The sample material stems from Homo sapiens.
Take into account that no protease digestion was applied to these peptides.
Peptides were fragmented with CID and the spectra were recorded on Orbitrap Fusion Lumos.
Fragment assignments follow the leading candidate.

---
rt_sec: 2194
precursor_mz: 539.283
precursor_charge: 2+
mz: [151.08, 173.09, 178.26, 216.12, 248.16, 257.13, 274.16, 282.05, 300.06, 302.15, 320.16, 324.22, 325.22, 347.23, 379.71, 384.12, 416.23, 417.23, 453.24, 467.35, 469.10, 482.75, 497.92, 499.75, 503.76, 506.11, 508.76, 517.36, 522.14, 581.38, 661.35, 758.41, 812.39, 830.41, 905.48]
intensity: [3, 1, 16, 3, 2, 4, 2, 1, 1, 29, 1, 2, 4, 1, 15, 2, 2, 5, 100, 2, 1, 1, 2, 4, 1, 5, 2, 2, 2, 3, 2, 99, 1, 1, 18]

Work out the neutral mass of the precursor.
Applying (m/z − 1.00728) × 2 yields 1076.551 Da.

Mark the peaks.
173.09 b2
248.16 y2
302.15 b3-H2O
320.16 b3
347.23 y3
379.71 y7++
453.24 y8++
503.76 y9++
661.35 y6
758.41 y7
812.39 b8-H2O
830.41 b8
905.48 y8

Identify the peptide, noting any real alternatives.
ATFPENAVTK (confidence 0.99)

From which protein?
Ankyrin-1 (ANK1, P16157), residues 1093 to 1102.

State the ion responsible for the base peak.
The ion at m/z 453.24 is y8++, corresponding to the last 8 residues (FPENAVTK), charge 2+.

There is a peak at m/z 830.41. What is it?
The m/z 830.41 peak is b8, meaning the first 8 residues (ATFPENAV), charge 1+.